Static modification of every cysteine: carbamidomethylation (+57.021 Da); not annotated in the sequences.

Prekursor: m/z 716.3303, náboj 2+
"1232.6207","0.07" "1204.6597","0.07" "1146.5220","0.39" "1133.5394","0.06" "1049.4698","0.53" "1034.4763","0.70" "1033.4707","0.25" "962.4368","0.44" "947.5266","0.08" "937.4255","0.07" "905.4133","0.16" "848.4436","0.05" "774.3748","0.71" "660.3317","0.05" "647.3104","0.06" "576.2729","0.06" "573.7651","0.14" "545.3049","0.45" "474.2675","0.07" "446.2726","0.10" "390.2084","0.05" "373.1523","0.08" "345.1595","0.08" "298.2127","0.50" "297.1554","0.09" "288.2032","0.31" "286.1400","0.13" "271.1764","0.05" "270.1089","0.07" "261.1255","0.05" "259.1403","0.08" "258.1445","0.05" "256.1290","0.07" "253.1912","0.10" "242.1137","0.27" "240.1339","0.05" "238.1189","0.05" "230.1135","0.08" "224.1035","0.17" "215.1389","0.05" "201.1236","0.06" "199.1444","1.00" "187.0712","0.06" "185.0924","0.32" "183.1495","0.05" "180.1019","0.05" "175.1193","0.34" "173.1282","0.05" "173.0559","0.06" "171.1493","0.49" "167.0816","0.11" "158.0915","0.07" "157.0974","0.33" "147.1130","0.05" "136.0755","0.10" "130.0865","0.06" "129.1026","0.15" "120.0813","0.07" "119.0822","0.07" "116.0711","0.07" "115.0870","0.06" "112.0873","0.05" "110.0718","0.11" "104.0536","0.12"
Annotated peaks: 104.05 is imm. M, 112.09 is imm. R-17, 158.09 is y1-17, 173.06 is b2, 175.12 is y1, 224.10 is internal-PSG-18, 242.11 is internal-PSG, 258.14 is a3, 271.18 is y2-17, 286.14 is b3, 288.20 is y2, 373.15 is internal-PSGM, 474.27 is y4, 545.30 is y5, 573.77 is y12^2, 660.33 is y6, 774.37 is y8, 905.41 is y9, 962.44 is y10, 1049.47 is y11, 1146.52 is y12
Suggested sequence: GDLPSGMGGDAGELR
Match probability: 99%
Modified residues: none | Molecular formula: C57H94N18O23S | Calculated monoisotopic mass: 1430.6460 Da | Mass error: +0.0 ppm | Bond coverage: 11 of 14 | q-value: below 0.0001 | Source protein: Methylenetetrahydrofolate reductase (metF, A0ABR4RFQ4) | Protein positions: 102-116 | Precursor neutral mass: 1430.646 Da | Order not shown by the fragments: G1-D2, G12-E13
Another precursor seems to contribute: VVVVPSAMAGETNR (2+), giving 199.14 is b2, 298.21 is b3, 390.21 is y3, 576.27 is y5, 647.31 is y6, 1033.47 is y10

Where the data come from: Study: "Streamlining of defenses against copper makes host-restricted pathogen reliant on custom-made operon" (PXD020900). The specimen is from Bordetella bronchiseptica. Sample conditions: material: cells; medium: Stainer-Scholte medium. The digestion used trypsin. Acquired on Q Exactive.